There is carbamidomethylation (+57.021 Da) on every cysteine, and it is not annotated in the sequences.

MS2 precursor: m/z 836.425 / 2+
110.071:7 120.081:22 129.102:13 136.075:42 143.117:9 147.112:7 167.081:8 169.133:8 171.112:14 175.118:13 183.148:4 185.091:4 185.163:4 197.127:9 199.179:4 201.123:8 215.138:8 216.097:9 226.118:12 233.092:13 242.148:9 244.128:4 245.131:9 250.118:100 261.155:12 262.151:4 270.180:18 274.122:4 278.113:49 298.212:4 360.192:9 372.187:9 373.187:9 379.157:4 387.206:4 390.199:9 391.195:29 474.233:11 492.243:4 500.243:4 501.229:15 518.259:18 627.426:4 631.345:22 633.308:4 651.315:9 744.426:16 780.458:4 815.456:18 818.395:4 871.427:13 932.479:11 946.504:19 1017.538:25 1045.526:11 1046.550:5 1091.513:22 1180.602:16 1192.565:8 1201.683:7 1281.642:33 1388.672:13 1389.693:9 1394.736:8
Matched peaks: 250.118 a2 | 278.113 b2 | 136.075 imm. Y | 1281.642 y11 | 391.195 b3 | 1017.538 y9 | 631.345 y5 | 946.504 y8 | 518.259 y4 | 815.456 y7 | 1180.602 y10 | 744.426 y6 | 501.229 y4-NH3 | 129.102 y1-H2O | 261.155 y2 | 474.233 b4-H2O | 390.199 y3 | 197.127 IT-H2O internal | 373.187 b3-H2O | 242.148 LQ internal | 372.187 y3-H2O | 215.138 IT internal | 1394.736 y12 | 147.112 y1 | 500.243 y4-H2O | 492.243 b4 | 387.206 AMAL internal | 244.128 y2-NH3 | 298.212 ALL internal | 274.122 AMA internal
Best match: NYITYAMALLQENK
Confidence in the match: 0.99
Other contenders: none
Modified residues: none | Theoretical neutral mass: 1670.8338 Da | Matched intensity: 63% | Backbone bonds with an ion: 12 of 13 | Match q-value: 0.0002 | Order not shown by the fragments: N1-Y2

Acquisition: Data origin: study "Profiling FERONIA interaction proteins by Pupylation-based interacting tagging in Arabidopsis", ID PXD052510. Taxon: Arabidopsis thaliana. enzyme=trypsin. Recorded with HCD fragmentation (instrument: Orbitrap Fusion Lumos).